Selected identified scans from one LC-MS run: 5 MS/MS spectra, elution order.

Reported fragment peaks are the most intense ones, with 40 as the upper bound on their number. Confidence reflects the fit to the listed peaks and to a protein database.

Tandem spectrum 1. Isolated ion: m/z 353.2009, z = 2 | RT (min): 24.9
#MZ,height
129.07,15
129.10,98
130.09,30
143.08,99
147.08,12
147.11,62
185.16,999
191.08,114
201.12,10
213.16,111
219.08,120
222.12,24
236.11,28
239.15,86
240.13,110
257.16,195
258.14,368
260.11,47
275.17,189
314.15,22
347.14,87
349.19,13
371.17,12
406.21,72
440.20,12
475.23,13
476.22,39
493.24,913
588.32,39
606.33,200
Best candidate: VISMQK
How sure: high
Other possibilities: none
Assigned peaks:
- 129.10: y1-H2O
- 130.09: y1-NH3
- 147.11: y1
- 185.16: a2
- 191.08: SM-CO internal
- 201.12: IS internal
- 213.16: b2
- 219.08: SM internal
- 257.16: y2-H2O
- 258.14: y2-NH3
- 260.11: MQ internal
- 275.17: y2
- 347.14: SMQ internal
- 406.21: y3
- 475.23: y4-H2O
- 476.22: y4-NH3
- 493.24: y4
- 588.32: y5-H2O
- 606.33: y5

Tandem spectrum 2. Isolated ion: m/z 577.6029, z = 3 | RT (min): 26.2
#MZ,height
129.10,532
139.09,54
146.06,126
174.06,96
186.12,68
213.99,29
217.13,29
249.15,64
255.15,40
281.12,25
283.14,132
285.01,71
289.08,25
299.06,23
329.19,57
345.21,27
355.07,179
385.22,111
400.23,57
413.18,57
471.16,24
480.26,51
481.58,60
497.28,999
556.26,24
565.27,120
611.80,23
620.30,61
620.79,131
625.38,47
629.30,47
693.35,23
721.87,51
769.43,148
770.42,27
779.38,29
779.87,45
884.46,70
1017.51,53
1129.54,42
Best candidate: (ac)-MDGKQGGMDGSKPAGPR
How sure: high
Other possibilities: none
Assigned peaks:
- 146.06: a1
- 174.06: b1
- 186.12: GK internal
- 249.15: y5++
- 255.15: y2-NH3
- 289.08: b2
- 329.19: y3
- 385.22: y8++
- 400.23: y4
- 480.26: y5-NH3
- 481.58: y15+++
- 497.28: y5
- 556.26: y12-H2O++
- 565.27: y12++
- 620.30: y13-H2O++
- 620.79: y13-NH3++
- 625.38: y6
- 629.30: y13++
- 693.35: y14++
- 721.87: y15++
- 769.43: y8
- 779.38: y16++
- 884.46: y9
- 1129.54: y12

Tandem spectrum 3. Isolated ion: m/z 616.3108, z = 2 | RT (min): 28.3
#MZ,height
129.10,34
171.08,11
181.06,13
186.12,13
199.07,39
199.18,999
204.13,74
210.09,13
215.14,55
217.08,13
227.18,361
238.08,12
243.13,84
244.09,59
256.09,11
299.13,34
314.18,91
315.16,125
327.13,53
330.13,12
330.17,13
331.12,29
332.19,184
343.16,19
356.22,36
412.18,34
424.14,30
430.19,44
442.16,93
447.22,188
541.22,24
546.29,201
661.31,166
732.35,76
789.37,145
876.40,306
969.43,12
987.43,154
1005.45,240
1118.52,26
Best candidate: LLESGADVN(deam)QGK
How sure: high
Other possibilities: none
Assigned peaks:
- 129.10: y1-H2O
- 186.12: y2-H2O
- 199.07: ES-H2O internal
- 199.18: a2
- 204.13: y2
- 215.14: LE-CO internal
- 217.08: ES internal
- 227.18: b2
- 243.13: LE internal
- 244.09: N(deam)Q internal
- 314.18: y3-H2O
- 315.16: y3-NH3
- 330.13: DVN(deam) internal
- 330.17: LES internal
- 331.12: SGAD internal
- 332.19: y3
- 343.16: VN(deam)Q internal
- 356.22: b3
- 430.19: y4-NH3
- 447.22: y4
- 546.29: y5
- 661.31: y6
- 732.35: y7
- 789.37: y8
- 876.40: y9
- 987.43: y10-H2O
- 1005.45: y10
- 1118.52: y11

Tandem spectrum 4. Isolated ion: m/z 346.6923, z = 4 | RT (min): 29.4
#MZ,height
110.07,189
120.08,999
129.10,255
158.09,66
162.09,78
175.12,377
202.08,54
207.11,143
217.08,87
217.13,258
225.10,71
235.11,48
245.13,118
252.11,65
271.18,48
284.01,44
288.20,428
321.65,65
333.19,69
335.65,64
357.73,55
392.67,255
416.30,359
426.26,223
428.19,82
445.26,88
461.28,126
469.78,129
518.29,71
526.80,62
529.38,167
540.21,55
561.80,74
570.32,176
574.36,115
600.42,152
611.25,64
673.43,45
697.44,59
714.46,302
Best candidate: PFSNSHNALKLR
How sure: high
Other possibilities: none
Assigned peaks:
- 110.07: H immonium
- 120.08: F immonium
- 158.09: y1-NH3
- 175.12: y1
- 202.08: SN internal
- 207.11: FS-CO internal
- 217.13: a2
- 225.10: SH internal
- 235.11: FS internal
- 245.13: b2
- 252.11: HN internal
- 271.18: y2-NH3
- 288.20: y2
- 335.65: b6++
- 357.73: y6++
- 392.67: b7++
- 416.30: y3
- 426.26: y7++
- 428.19: b8++
- 469.78: y8++
- 518.29: y9-NH3++
- 526.80: y9++
- 529.38: y4
- 561.80: y10-NH3++
- 570.32: y10++
- 600.42: y5
- 697.44: y6-NH3
- 714.46: y6

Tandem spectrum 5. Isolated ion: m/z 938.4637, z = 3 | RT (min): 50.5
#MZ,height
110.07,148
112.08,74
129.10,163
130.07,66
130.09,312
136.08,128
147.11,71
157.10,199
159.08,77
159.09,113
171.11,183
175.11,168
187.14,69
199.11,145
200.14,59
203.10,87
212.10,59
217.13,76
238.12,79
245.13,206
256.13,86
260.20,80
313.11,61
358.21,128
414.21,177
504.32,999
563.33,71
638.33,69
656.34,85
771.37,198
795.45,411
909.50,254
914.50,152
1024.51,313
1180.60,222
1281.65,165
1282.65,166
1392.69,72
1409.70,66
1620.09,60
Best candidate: (ac)-VTPNGYTLDQC(cam)IQTGVDNPGHPFIK
How sure: fairly high
Other possibilities: none
Assigned peaks:
- 110.07: H immonium
- 129.10: y1-H2O
- 130.09: y1-NH3
- 136.08: Y immonium
- 147.11: y1
- 157.10: GV internal
- 159.08: TG internal
- 171.11: TP-CO internal
- 199.11: TP internal
- 212.10: PN internal
- 217.13: PF-CO internal
- 245.13: PF internal
- 260.20: y2
- 358.21: PFI internal
- 504.32: y4
- 795.45: y7
- 909.50: y8
- 1024.51: y9
- 1180.60: y11
- 1281.65: y12
- 1282.65: y12 iso1
- 1392.69: y13-NH3
- 1409.70: y13

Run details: Sample: Homo sapiens. The protein sample was treated with trypsin for digestion. Precursor fragmentation: HCD.